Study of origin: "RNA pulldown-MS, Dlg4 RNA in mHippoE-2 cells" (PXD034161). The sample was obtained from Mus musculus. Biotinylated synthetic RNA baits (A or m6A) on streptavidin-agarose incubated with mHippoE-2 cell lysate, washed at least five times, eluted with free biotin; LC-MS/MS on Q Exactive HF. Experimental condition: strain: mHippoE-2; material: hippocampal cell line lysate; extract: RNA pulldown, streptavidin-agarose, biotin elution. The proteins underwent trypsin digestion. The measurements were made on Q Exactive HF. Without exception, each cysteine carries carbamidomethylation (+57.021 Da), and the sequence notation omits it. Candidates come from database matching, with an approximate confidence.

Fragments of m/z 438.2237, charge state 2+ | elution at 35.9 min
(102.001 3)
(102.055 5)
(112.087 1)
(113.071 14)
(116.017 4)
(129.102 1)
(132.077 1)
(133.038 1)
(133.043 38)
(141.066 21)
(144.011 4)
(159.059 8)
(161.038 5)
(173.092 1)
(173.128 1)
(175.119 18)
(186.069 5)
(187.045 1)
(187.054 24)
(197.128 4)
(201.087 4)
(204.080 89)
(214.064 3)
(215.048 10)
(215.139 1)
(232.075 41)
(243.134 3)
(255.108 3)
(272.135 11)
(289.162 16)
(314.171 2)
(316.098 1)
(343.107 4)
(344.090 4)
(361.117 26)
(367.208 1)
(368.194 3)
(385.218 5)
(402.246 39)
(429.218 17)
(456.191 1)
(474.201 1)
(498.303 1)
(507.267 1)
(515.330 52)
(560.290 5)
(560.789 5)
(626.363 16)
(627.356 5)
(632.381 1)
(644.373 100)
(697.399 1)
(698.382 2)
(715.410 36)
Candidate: CAELLNR
Chance of being right: 99%
Modified residues: only the fixed ones; Calculated mass: 874.4331 Da; Precursor error: -0.3 ppm; Explained intensity: 79%; Cleavages seen: 6 of 6; Source protein: tRNA-dihydrouridine(47) synthase [NAD(P)(+)]-like (Dus3l, Q91XI1); Position in protein: 364-370
Labelled peaks: E immonium 102.055 | R-NH3 immonium 112.087 | a1 133.043 | int(AE-CO) 173.092 | y1 175.119 | int(AE) 201.087 | a2 204.080 | b2-H2O 214.064 | int(EL-CO) 215.139 | b2 232.075 | int(EL) 243.134 | y2-NH3 272.135 | y2 289.162 | int(AEL) 314.171 | b3-H2O 343.107 | b3 361.117 | y3-NH3 385.218 | y3 402.246 | parent-H2O^2 429.218 | b4-H2O 456.191 | b4 474.201 | y4-NH3 498.303 | y4 515.330 | y5-H2O 626.363 | y5 644.373 | y6-H2O 697.399 | y6-NH3 698.382 | y6 715.410